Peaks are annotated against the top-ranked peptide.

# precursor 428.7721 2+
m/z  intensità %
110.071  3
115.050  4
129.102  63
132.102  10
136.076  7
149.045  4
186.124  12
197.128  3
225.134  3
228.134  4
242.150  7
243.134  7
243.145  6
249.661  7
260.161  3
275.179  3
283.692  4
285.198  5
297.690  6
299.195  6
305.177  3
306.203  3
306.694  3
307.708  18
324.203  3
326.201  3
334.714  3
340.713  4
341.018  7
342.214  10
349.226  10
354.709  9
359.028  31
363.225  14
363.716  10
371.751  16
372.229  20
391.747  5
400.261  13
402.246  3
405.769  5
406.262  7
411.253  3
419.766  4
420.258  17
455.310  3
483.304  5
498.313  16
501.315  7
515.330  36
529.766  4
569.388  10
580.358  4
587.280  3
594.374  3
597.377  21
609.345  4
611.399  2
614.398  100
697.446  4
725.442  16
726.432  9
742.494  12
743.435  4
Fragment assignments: y1 +L 132.10, y2 +Q 260.16, y4 +RV 515.33, y5 +V 614.40, y6 +K 742.49, y6²⁺ 371.75, y7²⁺ +G 400.26, b2 +GG 115.05, b3 +K 243.15, b4 +V 342.21, b5 +R 498.31, b5²⁺ 249.66, b6 +V 597.38, b6²⁺ 299.20, b7 +Q 725.44, b7²⁺ 363.23, y2-H2O 242.15, y2-NH3 243.13, y7-NH3²⁺ 391.75, b3-H2O 225.13, b4-H2O 324.20, b6-NH3 580.36, b7-NH3²⁺ 354.71, a6 569.39, a7 697.45, parent-H2O²⁺ 419.77, parent-NH3²⁺ 420.26, internal GK 186.12, internal VQ 228.13, internal VRVQ 483.30
Putative peptide: GGKVRVQL
Est. probability: 99%
Monoisotopic mass: 855.5290 Da | Precursor mass error: +0.7 ppm | Bonds covered: 7 of 7 | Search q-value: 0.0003 | Order taken from the database: none

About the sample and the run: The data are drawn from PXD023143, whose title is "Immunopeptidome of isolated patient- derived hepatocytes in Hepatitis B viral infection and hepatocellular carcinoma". Organism of origin: Homo sapiens. Sample conditions: extract: HLA-I bound peptides (immunoprecipitation). Enzyme: none (no digestion step). MS/MS on Orbitrap Fusion Lumos, fragmentation by HCD.